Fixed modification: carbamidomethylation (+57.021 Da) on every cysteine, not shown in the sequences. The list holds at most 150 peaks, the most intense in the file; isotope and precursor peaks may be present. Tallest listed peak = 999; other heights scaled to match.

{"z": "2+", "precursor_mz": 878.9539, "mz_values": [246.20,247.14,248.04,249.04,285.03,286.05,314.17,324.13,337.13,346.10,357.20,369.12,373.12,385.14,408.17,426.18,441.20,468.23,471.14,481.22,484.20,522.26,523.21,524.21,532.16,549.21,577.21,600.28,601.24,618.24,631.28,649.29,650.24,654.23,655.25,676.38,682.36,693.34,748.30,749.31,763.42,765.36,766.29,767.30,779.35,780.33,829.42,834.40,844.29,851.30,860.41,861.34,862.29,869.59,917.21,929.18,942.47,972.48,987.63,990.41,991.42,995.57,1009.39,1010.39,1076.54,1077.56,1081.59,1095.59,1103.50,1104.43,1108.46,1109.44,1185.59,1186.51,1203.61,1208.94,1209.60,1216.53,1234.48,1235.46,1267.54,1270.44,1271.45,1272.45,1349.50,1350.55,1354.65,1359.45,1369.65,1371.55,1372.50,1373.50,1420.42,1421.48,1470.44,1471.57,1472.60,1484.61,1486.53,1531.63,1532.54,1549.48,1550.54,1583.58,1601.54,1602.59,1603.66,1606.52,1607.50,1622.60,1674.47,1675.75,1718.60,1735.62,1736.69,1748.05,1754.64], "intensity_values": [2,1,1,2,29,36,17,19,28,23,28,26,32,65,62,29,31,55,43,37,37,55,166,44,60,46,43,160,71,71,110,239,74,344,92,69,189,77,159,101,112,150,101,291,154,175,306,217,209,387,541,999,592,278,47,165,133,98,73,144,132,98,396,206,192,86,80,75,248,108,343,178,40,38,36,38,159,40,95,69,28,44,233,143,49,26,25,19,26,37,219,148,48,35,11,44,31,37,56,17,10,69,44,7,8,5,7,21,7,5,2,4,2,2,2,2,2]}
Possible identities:
* VGEVTYVELLMDAEGK[Label:2H(4)], high
Modified residues: a SILAC label on K16 | Formula: C77H121[2H]4N17O27S | Precursor error: +1.7 ppm | Matched intensity: 41% | Bonds covered: 11 of 15 | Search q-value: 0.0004 | From protein: Heterogeneous nuclear ribonucleoprotein M (HNRNPM, P52272) | Taxon: Homo sapiens | Observed mass: 1755.893 Da | Order not shown by the fragments: G2-E3, E8-L9, E14-K16
Matched peaks:
- y9, 1009.39
- y6, 654.23
- y10, 1108.46
- y15++, 829.42
- y7, 767.30
- b10, 1103.50
- b6, 649.29
- y11, 1271.45
- y12, 1372.50
- y9 iso1, 1010.39
- y10 iso1, 1109.44
- y5, 523.21
- b7, 748.30
- y12 iso1, 1373.50
- b9, 990.41
- y11 iso1, 1272.45
- b6-H2O, 631.28
- b10 iso1, 1104.43
- b9-H2O, 972.48
- b11, 1234.48
- y6 iso1, 655.25
- b6 iso1, 650.24
- b11 iso1, 1235.46
- b4, 385.14
- y4, 408.17
- b5-H2O, 468.23
- b12, 1349.50
- y13, 1471.57
- y5 iso1, 524.21
- b11-H2O, 1216.53
- b3, 286.05
- y13 iso1, 1472.60
- y3, 337.13
- a4, 357.20
- b12 iso1, 1350.55
- y12-H2O, 1354.65
- b14-H2O, 1531.63
- b14-H2O iso1, 1532.54

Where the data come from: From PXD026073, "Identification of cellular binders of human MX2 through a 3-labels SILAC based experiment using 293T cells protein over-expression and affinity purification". Organism(s): Homo sapiens. Sample details: strain: 293T; material: cell lysate; extract: streptavidin affinity purification. Proteolysis was carried out with trypsin. MS used: LTQ Orbitrap Velos. Fragment masses are of low resolution, good to about 0.5 m/z.